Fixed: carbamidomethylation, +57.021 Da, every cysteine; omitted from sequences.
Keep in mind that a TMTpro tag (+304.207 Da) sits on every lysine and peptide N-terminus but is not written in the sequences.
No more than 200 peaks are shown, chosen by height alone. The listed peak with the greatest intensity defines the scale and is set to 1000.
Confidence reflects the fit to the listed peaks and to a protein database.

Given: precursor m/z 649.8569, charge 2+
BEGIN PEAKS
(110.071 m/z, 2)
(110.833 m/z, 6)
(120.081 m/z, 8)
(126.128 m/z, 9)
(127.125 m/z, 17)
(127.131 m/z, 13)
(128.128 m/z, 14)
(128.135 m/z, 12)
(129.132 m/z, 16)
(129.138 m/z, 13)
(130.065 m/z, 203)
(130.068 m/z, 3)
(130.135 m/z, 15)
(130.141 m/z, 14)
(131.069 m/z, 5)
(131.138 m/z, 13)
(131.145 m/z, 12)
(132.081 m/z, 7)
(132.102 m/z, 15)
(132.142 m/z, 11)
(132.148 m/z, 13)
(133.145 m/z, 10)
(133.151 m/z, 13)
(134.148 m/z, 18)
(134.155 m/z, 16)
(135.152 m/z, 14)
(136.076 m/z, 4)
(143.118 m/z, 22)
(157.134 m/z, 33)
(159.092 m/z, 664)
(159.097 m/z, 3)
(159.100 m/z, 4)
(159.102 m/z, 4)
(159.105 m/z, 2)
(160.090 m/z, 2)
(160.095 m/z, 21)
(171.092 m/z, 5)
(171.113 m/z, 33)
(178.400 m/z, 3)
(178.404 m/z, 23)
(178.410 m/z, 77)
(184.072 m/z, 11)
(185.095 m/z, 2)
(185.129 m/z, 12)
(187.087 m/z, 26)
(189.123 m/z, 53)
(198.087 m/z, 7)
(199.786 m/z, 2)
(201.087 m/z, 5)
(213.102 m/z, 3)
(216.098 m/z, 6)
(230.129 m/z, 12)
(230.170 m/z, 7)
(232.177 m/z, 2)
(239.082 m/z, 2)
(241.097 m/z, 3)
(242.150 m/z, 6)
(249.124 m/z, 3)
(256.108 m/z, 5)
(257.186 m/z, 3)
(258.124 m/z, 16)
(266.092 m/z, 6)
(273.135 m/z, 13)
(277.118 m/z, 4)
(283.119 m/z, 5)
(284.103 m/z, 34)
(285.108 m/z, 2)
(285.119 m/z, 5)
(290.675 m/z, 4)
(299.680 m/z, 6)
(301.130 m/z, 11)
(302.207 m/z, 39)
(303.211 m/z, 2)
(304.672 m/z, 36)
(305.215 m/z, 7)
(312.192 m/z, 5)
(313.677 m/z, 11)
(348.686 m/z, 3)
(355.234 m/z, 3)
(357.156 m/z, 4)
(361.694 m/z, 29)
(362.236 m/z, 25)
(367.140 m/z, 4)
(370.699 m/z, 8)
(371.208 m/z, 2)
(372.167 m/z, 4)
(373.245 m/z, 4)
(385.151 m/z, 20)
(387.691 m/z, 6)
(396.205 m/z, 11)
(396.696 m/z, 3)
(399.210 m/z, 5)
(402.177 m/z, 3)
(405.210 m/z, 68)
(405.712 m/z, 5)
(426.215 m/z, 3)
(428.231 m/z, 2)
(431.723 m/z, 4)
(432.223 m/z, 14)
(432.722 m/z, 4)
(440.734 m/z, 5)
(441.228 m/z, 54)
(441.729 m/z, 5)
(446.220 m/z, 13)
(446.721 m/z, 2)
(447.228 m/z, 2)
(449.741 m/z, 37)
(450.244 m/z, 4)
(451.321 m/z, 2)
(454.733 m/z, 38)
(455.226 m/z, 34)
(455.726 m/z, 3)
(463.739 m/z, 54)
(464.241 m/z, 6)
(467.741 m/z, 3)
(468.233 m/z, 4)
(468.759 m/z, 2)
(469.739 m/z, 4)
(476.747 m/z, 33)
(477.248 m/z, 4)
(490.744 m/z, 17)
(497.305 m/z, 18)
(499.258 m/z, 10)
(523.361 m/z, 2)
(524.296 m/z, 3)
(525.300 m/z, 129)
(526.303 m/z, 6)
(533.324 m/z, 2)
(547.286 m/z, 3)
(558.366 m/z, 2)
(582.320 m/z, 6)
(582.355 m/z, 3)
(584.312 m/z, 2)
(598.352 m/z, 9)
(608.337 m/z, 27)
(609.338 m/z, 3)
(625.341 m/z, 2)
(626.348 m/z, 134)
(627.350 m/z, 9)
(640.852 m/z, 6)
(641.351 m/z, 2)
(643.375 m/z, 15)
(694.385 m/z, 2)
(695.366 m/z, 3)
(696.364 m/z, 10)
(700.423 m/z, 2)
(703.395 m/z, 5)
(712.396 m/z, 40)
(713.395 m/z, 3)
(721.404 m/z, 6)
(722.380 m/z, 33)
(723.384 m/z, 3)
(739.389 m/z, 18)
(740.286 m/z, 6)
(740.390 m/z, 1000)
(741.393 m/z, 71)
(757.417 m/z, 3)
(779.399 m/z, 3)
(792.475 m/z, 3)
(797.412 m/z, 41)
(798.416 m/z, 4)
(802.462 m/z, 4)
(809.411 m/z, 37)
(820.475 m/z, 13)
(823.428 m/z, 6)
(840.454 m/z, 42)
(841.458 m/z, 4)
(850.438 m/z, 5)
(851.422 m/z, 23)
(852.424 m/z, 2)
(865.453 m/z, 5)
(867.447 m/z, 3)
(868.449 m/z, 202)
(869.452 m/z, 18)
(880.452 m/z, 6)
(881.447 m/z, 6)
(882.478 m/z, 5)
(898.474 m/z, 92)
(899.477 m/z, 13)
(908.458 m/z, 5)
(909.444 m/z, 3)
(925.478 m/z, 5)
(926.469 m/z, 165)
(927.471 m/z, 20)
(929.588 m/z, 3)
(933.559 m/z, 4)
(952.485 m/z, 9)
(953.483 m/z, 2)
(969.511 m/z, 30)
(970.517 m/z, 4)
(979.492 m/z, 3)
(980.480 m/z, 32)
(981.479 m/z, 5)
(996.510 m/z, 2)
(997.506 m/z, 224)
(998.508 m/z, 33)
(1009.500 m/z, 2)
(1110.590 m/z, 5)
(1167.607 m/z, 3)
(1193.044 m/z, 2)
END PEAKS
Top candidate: GYTNWAIGL
Chance of being right: 99%
Runners-up: n/a
Formula: C55[13C]7H92N12[15N]2O16
Matched intensity: 66%
Protein: L-lactate dehydrogenase B chain (LDHB, P07195)
Position in protein: 247-255
Species: Homo sapiens
Precursor neutral mass: 1297.699 Da
Peak identities: tag reporter 126.128 | tag reporter 127.125 | tag reporter 127.131 | tag reporter 128.128 | tag reporter 128.135 | tag reporter 129.132 | tag reporter 129.138 | tag reporter 130.135 | tag reporter 130.141 | tag reporter 131.138 | tag reporter 131.145 | tag reporter 132.142 | tag reporter 132.148 | tag reporter 133.145 | tag reporter 133.151 | tag reporter 134.148 | tag reporter 134.155 | tag reporter 135.152 | immonium Y 136.076 | int. AI-CO 157.134 | immonium W 159.092 | y2-H2O 171.113 | int. AI 185.129 | y2 189.123 | int. TN-H2O 198.087 | int. TN 216.098 | int. WA-CO 230.129 | int. AIG 242.150 | int. WA 258.124 | int. NW-CO 273.135 | int. NW 301.130 | y3 302.207 | y3 isotope 303.211 | tag ion 305.215 | y4-H2O 355.234 | b1 362.236 | int. WAI 371.208 | int. NWA 372.167 | y4 373.245 | int. TNW 402.177 | int. WAIG 428.231 | a2 497.305 | b2 525.300 | b2 isotope 526.303 | a3 598.352 | b3-H2O 608.337 | b3-H2O isotope 609.338 | b3 626.348 | b3 isotope 627.350 | p-H2O++ 640.852 | p-H2O++ isotope 641.351 | a4 712.396 | a4 isotope 713.395 | b4-H2O 722.380 | b4-H2O isotope 723.384 | b4 740.390 | b4 isotope 741.393 | a5 898.474 | a5 isotope 899.477 | b5-H2O 908.458 | b5-NH3 909.444 | b5 926.469 | b5 isotope 927.471 | a6 969.511 | a6 isotope 970.517 | b6-H2O 979.492 | b6-NH3 980.480 | b6-NH3 isotope 981.479 | b6 997.506 | b6 isotope 998.508 | b7 1110.590 | b8 1167.607

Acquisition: The biological source of the sample is Homo sapiens. Sample details: strain: HCT116; material: cell lysate; extract: soluble fraction after 48-58 °C heat gradient; multiplexed treatments: water control, O-acetyl-ADP-ribose, ADP-ribose, nicotinamide, NAD, AMP (1 mM each). Cleaved with trypsin. MS2 spectra: HCD, acquired on Orbitrap Fusion Lumos.